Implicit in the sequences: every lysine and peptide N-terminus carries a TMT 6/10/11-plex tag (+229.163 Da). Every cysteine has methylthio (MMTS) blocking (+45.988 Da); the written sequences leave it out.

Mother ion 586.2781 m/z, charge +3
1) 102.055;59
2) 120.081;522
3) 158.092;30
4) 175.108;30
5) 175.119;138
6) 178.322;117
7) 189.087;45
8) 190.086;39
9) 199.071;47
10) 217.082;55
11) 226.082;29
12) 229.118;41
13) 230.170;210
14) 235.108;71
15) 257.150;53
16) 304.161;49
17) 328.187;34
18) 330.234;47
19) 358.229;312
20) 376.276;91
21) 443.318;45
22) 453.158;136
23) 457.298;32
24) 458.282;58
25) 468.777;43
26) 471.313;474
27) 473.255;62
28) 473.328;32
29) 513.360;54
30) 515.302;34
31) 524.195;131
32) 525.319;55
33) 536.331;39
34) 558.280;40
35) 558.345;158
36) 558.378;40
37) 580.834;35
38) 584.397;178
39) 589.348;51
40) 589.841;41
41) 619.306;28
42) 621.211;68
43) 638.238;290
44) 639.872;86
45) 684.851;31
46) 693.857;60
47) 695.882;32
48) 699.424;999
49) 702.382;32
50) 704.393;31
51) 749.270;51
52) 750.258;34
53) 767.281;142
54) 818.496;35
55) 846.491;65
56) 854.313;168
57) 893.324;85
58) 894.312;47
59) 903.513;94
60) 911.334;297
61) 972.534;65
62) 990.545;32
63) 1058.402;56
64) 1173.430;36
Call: QLLDFGSENACER
Probability: 99%
Mods: only the fixed ones
Formula: C70[13C]4H118N19[15N]O25S2
Precursor mass error: +0.1 ppm
Matched intensity: 77%
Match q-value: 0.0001
Protein: [Pyruvate dehydrogenase (acetyl-transferring)] kinase isozyme 4, mitochondrial (Pdk4, O70571)
Location: 39-51
Annotated peaks: 175.119 (y1), 304.161 (y2), 453.158 (y3), 524.195 (y4), 638.238 (y5), 767.281 (y6), 854.313 (y7), 911.334 (y8), 1058.402 (y9), 1173.430 (y10), 358.229 (b1), 471.313 (b2), 584.397 (b3), 699.424 (b4), 846.491 (b5), 903.513 (b6), 990.545 (b7), 158.092 (y1-NH3), 621.211 (y5-NH3), 749.270 (y6-H2O), 750.258 (y6-NH3), 893.324 (y8-H2O), 894.312 (y8-NH3), 972.534 (b7-H2O), 330.234 (a1), 443.318 (a2), 818.496 (a5), 189.087 (int. SE-CO), 199.071 (int. SE-H2O), 217.082 (int. SE), 229.118 (int. LD), 102.055 (immonium E), 120.081 (immonium F), 230.170 (tag ion)

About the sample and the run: Sample organism: Mus musculus. The sample: strain: C57BL/6J; material: quadriceps muscle; extract: TiO2 phosphopeptide enrichment (acetyl-lysine flow-through); sex: male; mixed groups: young, aged, aged + Corylin, pooled reference. The proteins underwent trypsin digestion. The measurements were made on Orbitrap Fusion Lumos.